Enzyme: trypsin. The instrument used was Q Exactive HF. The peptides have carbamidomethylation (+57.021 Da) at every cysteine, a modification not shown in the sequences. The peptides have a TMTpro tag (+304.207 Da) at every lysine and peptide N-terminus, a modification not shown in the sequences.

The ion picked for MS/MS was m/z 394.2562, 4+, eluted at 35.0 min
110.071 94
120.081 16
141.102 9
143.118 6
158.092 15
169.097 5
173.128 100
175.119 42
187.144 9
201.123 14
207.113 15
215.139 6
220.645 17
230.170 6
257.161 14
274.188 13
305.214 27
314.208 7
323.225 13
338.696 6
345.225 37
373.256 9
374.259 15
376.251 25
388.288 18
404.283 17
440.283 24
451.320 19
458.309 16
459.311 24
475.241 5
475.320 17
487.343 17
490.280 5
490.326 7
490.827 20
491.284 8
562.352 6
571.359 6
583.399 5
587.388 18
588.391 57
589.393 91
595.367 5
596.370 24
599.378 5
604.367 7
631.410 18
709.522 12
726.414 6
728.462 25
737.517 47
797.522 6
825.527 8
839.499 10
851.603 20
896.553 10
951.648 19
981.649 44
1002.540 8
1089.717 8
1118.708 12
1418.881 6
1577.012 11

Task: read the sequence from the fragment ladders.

The 4+ precursor ion, m/z 394.2562, has neutral mass 1572.996 Da.

Beginning at water plus a proton (19.018), read the y ions from the C-terminus:
y1 175.119: +156.101 = R
y2 274.188: +99.069 = V
y3 345.225: +71.037 = A
y4 458.309: +113.084 = L/I
y5 595.367: +137.058 = H
Subtract the last y ion from the whole peptide (MH+): 978.64 = a gap that this step does not resolve

So far the sequence reads <gap 978.64>HLAVR, with masses in place of the unread parts. L is written for L/I.

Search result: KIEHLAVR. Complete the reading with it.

978.64 = [TMTpro]-K[TMTpro]IE (calculated 978.636)
Peptide mass: 1572.996 Da (calculated).

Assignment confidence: near certain, 99%
Peak annotations: 110.07 = Imm-H, 737.52 = b1, 175.12 = y1, 345.23 = y3, 305.21 = tag ion, 951.65 = a3, 458.31 = y4, 158.09 = y1-NH3, 257.16 = y2-NH3, 274.19 = y2, 709.52 = a1, 490.33 = b3++, 595.37 = y5